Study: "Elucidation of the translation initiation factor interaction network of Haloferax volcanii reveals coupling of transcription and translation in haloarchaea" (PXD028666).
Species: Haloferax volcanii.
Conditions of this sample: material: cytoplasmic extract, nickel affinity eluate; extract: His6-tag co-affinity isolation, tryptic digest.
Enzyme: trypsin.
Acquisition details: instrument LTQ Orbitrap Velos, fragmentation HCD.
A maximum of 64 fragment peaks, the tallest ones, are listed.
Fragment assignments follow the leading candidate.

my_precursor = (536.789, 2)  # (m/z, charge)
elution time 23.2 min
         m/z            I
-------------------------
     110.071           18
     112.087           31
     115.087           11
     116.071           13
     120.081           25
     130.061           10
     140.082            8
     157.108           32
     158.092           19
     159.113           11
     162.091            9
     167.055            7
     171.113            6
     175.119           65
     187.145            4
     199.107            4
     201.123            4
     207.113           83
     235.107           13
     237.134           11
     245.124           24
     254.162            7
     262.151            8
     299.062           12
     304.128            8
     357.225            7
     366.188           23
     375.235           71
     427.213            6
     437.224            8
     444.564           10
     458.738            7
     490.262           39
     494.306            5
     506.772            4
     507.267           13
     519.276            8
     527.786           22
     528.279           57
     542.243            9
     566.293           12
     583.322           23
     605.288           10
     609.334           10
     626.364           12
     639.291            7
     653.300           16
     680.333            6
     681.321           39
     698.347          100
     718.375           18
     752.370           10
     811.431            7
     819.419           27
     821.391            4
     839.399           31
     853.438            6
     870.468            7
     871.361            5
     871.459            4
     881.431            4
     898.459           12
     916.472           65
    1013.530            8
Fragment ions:
175.119 → y1
262.151 → y2
375.235 → y3
490.262 → y4
605.288 → y5
718.375 → y6
819.419 → y7
916.472 → y8
458.738 → y8(2+)
254.162 → b2
583.322 → b5
698.347 → b6
811.431 → b7
898.459 → b8
157.108 → y1-H2O
158.092 → y1-NH3
245.124 → y2-NH3
357.225 → y3-H2O
237.134 → b2-NH3
566.293 → b5-NH3
680.333 → b6-H2O
681.321 → b6-NH3
881.431 → b8-NH3
870.468 → a8
527.786 → parent-H2O(2+)
528.279 → parent-NH3(2+)
171.113 → internal PT-CO
199.107 → internal PT
201.123 → internal IS
542.243 → internal PTLDD
112.087 → Imm-R-NH3
Ranking:
1) RPTLDDISR - 99%
Modified residues: none; Chemical formula: C44H77N15O16; Matched intensity: 64%; Backbone bonds with an ion: 8 of 8; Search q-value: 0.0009; From protein: Heme-binding protein (JK351_12795, A0A8T5CGM3); Protein positions: 76-84; Neutral mass: 1071.563 Da; Order not shown by the fragments: none